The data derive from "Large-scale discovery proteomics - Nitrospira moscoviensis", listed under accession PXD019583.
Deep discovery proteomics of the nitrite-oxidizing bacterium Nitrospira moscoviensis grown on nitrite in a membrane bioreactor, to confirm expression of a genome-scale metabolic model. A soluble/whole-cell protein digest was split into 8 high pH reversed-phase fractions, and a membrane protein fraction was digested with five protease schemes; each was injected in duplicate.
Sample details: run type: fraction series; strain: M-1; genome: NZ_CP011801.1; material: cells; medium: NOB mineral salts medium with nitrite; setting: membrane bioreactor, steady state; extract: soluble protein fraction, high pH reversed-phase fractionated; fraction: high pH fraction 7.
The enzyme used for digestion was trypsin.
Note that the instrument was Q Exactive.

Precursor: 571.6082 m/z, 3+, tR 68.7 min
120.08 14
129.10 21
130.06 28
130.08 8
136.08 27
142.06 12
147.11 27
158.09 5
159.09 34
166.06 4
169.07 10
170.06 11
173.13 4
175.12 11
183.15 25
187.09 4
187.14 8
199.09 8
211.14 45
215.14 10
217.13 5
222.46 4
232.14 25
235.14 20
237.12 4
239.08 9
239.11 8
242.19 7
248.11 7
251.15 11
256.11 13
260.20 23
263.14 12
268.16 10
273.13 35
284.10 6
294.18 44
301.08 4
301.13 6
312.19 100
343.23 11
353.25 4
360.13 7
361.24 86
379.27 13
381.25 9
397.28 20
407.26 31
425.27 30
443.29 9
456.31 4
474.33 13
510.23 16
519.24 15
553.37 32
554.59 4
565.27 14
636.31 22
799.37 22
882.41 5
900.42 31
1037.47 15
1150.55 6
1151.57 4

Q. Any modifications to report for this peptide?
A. No modifications to list.

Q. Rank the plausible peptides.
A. NWYVIHTYAGFEGR
ID confidence: secure
Other possibilities: none in contention

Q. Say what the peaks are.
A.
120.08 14 Imm-F
129.10 21 ?
130.06 28 ?
130.08 8 ?
136.08 27 Imm-Y
142.06 12 ?
147.11 27 ?
158.09 5 y1-NH3
159.09 34 Imm-W
166.06 4 ?
169.07 10 ?
170.06 11 ?
173.13 4 ?
175.12 11 y1
183.15 25 ?
187.09 4 ?
187.14 8 ?
199.09 8 ?
211.14 45 ?
215.14 10 ?
217.13 5 ?
222.46 4 ?
232.14 25 y2
235.14 20 ?
237.12 4 ?
239.08 9 ?
239.11 8 ?
242.19 7 ?
248.11 7 ?
251.15 11 ?
256.11 13 ?
260.20 23 ?
263.14 12 ?
268.16 10 ?
273.13 35 a2
284.10 6 b2-NH3
294.18 44 ?
301.08 4 ?
301.13 6 b2
312.19 100 ?
343.23 11 ?
353.25 4 ?
360.13 7 ?
361.24 86 ?
379.27 13 ?
381.25 9 ?
397.28 20 ?
407.26 31 ?
425.27 30 ?
443.29 9 ?
456.31 4 ?
474.33 13 ?
510.23 16 y9-H2O^2
519.24 15 y9^2
553.37 32 ?
554.59 4 ?
565.27 14 y5
636.31 22 y6
799.37 22 y7
882.41 5 y8-H2O
900.42 31 y8
1037.47 15 y9
1150.55 6 y10
1151.57 4 ?

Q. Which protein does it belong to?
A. Transcription termination/antitermination protein NusG (nusG, A0A0K2G9J3), residues 4 to 17.

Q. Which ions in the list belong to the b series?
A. b2.

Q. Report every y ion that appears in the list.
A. y1, y2, y5, y6, y7, y8, y9 and y10.

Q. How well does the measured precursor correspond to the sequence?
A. The calculated m/z comes out at 571.6108, for an error of -4.6 ppm.